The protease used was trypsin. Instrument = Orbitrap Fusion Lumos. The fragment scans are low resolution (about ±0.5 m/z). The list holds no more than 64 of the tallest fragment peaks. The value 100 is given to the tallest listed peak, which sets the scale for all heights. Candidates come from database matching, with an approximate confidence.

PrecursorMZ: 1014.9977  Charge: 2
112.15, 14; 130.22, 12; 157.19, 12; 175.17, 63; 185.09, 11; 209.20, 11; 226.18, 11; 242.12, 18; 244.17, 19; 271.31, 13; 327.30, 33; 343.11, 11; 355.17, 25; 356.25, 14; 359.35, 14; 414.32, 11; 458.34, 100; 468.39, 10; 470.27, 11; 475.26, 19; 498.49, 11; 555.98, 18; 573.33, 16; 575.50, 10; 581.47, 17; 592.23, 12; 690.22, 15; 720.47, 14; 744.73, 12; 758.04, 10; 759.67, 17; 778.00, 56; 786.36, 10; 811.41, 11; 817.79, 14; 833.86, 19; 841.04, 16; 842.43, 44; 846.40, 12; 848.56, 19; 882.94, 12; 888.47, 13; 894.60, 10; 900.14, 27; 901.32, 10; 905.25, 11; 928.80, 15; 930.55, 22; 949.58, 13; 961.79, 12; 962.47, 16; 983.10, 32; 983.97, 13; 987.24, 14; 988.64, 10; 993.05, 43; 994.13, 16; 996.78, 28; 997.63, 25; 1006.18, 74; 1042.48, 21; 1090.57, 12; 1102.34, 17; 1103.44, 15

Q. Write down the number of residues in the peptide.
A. 18 residues long.

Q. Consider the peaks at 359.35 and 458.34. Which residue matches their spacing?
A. The residue matching the gap of 98.99 is valine (V), residue mass 99.07.

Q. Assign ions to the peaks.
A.
175.17,y1
359.35,y3
458.34,y4
573.33,y5
1042.48,y10
778.00,y14(2+)
842.43,y15(2+)
900.14,y16(2+)
475.26,b4
157.19,y1-H2O
1006.18,prec-H2O(2+)

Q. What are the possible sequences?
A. TEDEVRQENNLGADVALR (prob. 0.99)

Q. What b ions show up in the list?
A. b4.

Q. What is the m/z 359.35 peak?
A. m/z 359.35, ion y3, the last 3 residues (ALR), charge 1+.

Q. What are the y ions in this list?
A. y1, y3, y4, y5, y10, y14, y15 and y16.